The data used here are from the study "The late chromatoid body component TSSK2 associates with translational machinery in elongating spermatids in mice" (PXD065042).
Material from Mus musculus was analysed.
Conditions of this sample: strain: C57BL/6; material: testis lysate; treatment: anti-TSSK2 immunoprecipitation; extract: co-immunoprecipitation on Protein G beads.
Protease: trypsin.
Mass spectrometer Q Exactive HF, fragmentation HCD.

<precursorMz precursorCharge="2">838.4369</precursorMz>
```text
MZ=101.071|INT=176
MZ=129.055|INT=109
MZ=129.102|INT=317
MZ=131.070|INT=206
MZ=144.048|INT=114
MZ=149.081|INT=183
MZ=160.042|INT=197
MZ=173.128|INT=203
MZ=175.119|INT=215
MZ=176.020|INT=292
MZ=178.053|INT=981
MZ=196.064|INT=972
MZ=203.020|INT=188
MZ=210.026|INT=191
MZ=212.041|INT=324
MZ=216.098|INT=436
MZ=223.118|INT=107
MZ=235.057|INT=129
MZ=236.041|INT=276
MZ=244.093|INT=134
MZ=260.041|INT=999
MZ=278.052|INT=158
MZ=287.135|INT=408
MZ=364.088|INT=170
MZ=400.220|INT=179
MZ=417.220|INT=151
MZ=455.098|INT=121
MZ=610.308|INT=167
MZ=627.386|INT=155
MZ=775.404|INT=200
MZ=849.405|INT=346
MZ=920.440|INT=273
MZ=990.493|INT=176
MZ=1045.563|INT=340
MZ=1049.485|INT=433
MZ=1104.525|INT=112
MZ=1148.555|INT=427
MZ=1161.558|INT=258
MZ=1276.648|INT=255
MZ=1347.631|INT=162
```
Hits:
1) NTAIKVEAPNSSTTSR (99%)
Molecular formula: C68H118N22O27; Calculated mass: 1674.8537 Da; Source protein: Cytosolic 5'-nucleotidase 1B (Nt5c1b, Q91YE9); Position in protein: 83-98; Organism: Mus musculus
Fragment ions: 175.119: y1, 216.098: b2, 287.135: b3, 400.220: b4, 627.386: b6, 849.405: y8, 920.440: y9, 1049.485: y10, 1148.555: y11, 1276.648: y12